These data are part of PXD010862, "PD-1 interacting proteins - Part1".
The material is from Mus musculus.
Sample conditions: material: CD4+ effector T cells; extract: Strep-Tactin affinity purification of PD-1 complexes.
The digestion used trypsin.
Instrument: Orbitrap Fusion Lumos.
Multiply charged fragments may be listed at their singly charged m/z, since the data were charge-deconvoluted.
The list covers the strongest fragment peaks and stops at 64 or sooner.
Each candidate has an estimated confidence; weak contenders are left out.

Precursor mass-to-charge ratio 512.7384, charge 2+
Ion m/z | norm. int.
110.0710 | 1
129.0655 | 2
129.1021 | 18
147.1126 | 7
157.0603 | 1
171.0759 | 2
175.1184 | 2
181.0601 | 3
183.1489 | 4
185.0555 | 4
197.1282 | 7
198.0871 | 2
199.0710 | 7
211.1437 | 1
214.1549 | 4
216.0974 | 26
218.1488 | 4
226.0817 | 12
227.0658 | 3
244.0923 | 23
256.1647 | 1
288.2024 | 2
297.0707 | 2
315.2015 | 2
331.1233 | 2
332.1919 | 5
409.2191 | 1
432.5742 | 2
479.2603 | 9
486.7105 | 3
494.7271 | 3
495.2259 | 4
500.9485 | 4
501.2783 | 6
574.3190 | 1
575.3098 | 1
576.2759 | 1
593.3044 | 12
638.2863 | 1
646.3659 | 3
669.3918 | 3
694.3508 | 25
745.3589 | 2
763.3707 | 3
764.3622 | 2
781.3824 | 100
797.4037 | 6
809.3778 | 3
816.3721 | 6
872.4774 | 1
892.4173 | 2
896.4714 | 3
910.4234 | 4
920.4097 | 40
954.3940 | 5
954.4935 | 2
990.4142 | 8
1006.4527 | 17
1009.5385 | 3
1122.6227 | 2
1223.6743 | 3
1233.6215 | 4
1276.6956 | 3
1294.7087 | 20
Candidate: NESTNFNAK [firm, 99%]
Mods: none; Precursor error: +0.1 ppm; Matched intensity: 55%; Backbone bonds with an ion: 8 of 8; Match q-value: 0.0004; Observed mass: 1023.462 Da
Annotated peaks:
| m/z | ion |
|---|---|
| 147.1126 | y1+ |
| 218.1488 | y2+ |
| 332.1919 | y3+ |
| 479.2603 | y4+ |
| 593.3044 | y5+ |
| 694.3508 | y6+ |
| 781.3824 | y7+ |
| 910.4234 | y8+ |
| 244.0923 | b2+ |
| 331.1233 | b3+ |
| 129.1021 | y1-H2O+ |
| 576.2759 | y5-NH3+ |
| 763.3707 | y7-H2O+ |
| 764.3622 | y7-NH3+ |
| 892.4173 | y8-H2O+ |
| 226.0817 | b2-H2O+ |
| 227.0658 | b2-NH3+ |
| 216.0974 | a2+ |